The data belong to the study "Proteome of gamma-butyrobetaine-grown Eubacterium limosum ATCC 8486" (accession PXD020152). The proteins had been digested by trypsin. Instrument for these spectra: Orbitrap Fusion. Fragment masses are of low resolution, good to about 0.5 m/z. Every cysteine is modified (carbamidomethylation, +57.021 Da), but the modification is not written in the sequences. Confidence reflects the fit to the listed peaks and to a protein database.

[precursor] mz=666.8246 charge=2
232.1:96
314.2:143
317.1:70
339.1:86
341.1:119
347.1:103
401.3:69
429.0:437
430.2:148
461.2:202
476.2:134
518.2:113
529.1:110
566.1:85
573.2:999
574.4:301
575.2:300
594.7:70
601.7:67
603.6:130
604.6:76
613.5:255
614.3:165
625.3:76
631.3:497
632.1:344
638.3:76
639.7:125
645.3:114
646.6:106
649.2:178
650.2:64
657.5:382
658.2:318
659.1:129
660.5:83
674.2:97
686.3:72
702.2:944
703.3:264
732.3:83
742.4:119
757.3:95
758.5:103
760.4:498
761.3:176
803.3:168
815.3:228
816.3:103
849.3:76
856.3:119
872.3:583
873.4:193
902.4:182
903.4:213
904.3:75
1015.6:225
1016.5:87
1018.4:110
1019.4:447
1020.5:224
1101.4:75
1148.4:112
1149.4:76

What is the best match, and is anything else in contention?
#1 LAEFGIEPEDGR	high

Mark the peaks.
232.1	y2
314.2	b3
347.1	y3
461.2	b4
476.2	y4
518.2	b5
573.2	y5
574.4	y5 iso1
631.3	b6
657.5	precursor-H2O 2+
702.2	y6
703.3	y6 iso1
732.3	a7
742.4	b7-H2O
760.4	b7
761.3	b7 iso1
815.3	y7
816.3	y7 iso1
872.3	y8
873.4	y8 iso1
1019.4	y9
1020.5	y9 iso1
1101.4	b10
1148.4	y10
1149.4	y10 iso1